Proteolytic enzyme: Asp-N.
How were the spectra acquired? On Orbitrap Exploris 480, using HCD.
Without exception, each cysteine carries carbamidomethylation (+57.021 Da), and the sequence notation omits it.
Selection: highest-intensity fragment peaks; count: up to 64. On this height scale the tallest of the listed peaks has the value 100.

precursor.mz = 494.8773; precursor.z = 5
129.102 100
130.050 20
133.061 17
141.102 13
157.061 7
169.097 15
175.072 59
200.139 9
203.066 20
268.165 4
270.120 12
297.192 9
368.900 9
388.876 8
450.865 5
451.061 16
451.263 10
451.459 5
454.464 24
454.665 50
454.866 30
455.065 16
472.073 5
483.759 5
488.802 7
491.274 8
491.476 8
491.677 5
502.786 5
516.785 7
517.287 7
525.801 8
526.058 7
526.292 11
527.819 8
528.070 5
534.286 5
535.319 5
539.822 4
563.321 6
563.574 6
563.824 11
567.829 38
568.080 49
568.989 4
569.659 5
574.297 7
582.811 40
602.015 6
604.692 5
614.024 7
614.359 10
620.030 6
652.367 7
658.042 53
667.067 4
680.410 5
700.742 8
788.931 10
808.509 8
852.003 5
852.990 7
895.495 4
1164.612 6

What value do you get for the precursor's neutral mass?
Mass (neutral) 2469.350 Da, computed as (m/z − 1.00728) × 5.

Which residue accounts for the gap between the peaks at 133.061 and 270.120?
Here the gap is 137.059, a match for histidine (H) with its residue mass of 137.059.

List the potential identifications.
DSPAKPAVKANVKPTKSREPVHN
Conf.: near certain
Also possible: none in contention

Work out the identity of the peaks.
y1 (133.061), a2 (175.072), b2 (203.066), int PAV (268.165), y2 (270.120), int PAK (297.192), y10+++ (388.876), y21^5 (454.464), y21^5 13C (454.665), y21^5 13C2 (454.866), y21^5 13C3 (455.065), y8++ (483.759), parent-H2O^5 (491.274), parent-NH3^5 (491.476), parent-NH3^5 13C (491.677), y14+++ (526.292), y9++ (534.286), y15+++ (568.989), y10-NH3++ (574.297), y10++ (582.811), y16+++ (602.015), y18+++ (658.042), y19+++ (700.742), y14++ (788.931), y15++ (852.990), y10 (1164.612)